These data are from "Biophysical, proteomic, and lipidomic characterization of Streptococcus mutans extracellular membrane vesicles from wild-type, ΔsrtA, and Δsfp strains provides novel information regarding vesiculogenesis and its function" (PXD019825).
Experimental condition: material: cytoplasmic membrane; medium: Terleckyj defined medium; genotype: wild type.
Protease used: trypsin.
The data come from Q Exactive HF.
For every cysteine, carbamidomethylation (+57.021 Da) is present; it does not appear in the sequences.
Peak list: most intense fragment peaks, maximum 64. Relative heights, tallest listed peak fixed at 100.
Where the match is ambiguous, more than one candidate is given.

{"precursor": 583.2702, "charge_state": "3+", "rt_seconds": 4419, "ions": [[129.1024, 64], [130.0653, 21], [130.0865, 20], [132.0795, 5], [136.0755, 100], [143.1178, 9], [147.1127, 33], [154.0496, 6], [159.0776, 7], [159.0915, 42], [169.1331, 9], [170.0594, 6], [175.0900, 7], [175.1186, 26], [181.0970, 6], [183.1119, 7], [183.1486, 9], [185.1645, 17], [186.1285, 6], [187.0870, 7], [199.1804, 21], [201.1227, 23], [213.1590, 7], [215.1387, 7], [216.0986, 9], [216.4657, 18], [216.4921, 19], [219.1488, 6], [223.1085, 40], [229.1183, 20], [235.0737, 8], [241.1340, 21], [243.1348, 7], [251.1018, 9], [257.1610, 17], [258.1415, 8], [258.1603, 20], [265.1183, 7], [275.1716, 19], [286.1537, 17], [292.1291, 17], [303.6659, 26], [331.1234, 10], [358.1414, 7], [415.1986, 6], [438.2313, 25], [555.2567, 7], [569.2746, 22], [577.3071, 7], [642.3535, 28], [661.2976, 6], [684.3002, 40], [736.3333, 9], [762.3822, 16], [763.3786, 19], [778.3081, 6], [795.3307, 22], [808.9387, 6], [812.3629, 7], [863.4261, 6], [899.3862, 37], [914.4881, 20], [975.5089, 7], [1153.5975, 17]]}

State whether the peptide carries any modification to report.
Nope.

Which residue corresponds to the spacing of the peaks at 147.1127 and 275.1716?
The distance between the peaks is 128.0589, which fits the residue mass of glutamine (Q), 128.0586.

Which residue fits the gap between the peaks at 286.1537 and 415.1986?
Spacing 129.0449 -> glutamate (E), residue mass 129.0426.

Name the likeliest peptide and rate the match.
1. WVEYTGLSQDMYQK | 99%

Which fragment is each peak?
Y immonium 136.0755, y1-H2O 129.1024, W immonium 159.0915, y5 684.3002, y7 899.3862, y1 147.1127, y3 438.2313, y4 569.2746, y6-NH3 795.3307, y1-NH3 130.0865, a2 258.1603, y2 275.1716, y2-H2O 257.1610, b2 286.1537, internal SQD 331.1234, b6 736.3333, y2-NH3 258.1415, y6 812.3629, b5-H2O 661.2976, b3 415.1986

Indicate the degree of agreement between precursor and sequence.
A theoretical m/z of 583.2714 puts the error at -2.0 ppm.

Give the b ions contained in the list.
b2, b3 and b6.